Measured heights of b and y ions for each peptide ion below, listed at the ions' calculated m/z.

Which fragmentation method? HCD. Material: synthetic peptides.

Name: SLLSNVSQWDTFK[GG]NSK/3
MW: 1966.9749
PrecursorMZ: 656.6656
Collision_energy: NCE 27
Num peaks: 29
147.113 60 y1
201.123 999 b2
234.145 80 y2
314.207 200 b3
348.188 200 y3
369.201 30 y5²⁺
401.239 50 b4
419.725 40 y6²⁺
477.238 20 y7²⁺
515.282 20 b5
570.278 100 y8²⁺
590.326 210 y4
614.351 70 b6
634.307 50 y9²⁺
677.823 320 y10²⁺
701.383 20 b7
727.357 180 y11²⁺
737.394 170 y5
784.379 220 y12²⁺
827.895 699 y13²⁺
829.441 20 b8
838.442 290 y6
867.926 20 b14²⁺
884.437 799 y14²⁺
953.469 420 y7
1139.548 490 y8
1267.607 120 y9
1354.639 330 y10
1453.707 20 y11

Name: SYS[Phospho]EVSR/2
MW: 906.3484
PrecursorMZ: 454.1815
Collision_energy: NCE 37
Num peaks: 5
175.119 559 y1
251.103 90 b2
262.151 559 y2
361.219 999 y3
490.262 410 y4

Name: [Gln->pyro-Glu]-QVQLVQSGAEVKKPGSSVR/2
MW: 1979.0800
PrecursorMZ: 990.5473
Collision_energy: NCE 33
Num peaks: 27
175.119 50 y1
211.108 50 b2
274.187 10 y2
339.166 999 b3
361.219 20 y3
448.251 10 y4
452.250 470 b4
505.273 20 y5
551.319 190 b5
602.326 599 y6
607.846 20 y12²⁺
651.362 40 y13²⁺
715.392 40 y14²⁺
730.421 160 y7
764.926 30 y15²⁺
766.409 20 b7
821.468 20 y16²⁺
858.516 110 y8
894.468 10 b9
957.584 80 y9
1086.627 50 y10
1157.664 30 y11
1214.685 110 y12
1301.717 160 y13
1378.769 50 b13
1429.776 170 y14
1528.844 50 y15

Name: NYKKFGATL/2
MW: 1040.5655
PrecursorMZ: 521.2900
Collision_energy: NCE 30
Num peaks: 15
132.102 360 y1
233.150 709 y2
278.114 170 b2
382.737 120 y7²⁺
406.208 60 b3
455.743 260 b8²⁺
464.269 779 y8²⁺
508.277 110 y5
636.372 829 y6
681.372 130 b5
738.393 70 b6
764.466 999 y7
809.430 300 b7
910.478 120 b8
927.530 150 y8

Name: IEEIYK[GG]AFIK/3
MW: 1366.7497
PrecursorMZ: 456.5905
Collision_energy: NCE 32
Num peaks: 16
147.113 799 y1
243.134 839 b2
260.197 430 y2
360.724 30 y5²⁺
372.177 729 b3
407.265 410 y3
442.255 230 y6²⁺
478.302 999 y4
485.261 120 b4
498.797 90 y7²⁺
648.324 40 b5
720.440 609 y5
883.504 829 y6
961.499 20 b7
996.588 230 y7
1108.567 20 b8